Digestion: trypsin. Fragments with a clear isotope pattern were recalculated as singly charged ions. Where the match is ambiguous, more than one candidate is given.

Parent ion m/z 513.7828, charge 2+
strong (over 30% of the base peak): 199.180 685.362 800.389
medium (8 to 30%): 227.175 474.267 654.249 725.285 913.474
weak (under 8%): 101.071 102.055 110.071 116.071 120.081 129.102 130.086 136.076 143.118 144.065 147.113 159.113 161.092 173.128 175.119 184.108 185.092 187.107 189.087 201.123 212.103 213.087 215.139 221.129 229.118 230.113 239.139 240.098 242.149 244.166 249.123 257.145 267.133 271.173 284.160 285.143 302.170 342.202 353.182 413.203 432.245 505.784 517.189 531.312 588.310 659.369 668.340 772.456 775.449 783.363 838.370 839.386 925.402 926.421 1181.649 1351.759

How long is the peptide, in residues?
Peptide length = 9 residues.

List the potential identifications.
ILDPNPTTR
Confidence: 0.95
Alternative assignments: LLDPNPTTR 0.05

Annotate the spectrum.
y6	685.362
y7	800.389
a2	199.180
y4	474.267
b2	227.175
y8	913.474
b3	342.202
internal-PN	212.103
y1	175.119
y5	588.310
internal-DP	213.087
internal-LD-CO	201.123
internal-DP-CO	185.092
y6-NH3	668.340
y7-NH3	783.363
internal-LD	229.118
internal-PN-CO	184.108

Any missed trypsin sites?
It has none.

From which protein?
non-specific serine/threonine protein kinase (LOC104223278, A0A1U7VZ00, Nicotiana sylvestris), residues 248 to 256; it is shared, with other genes numbering 3.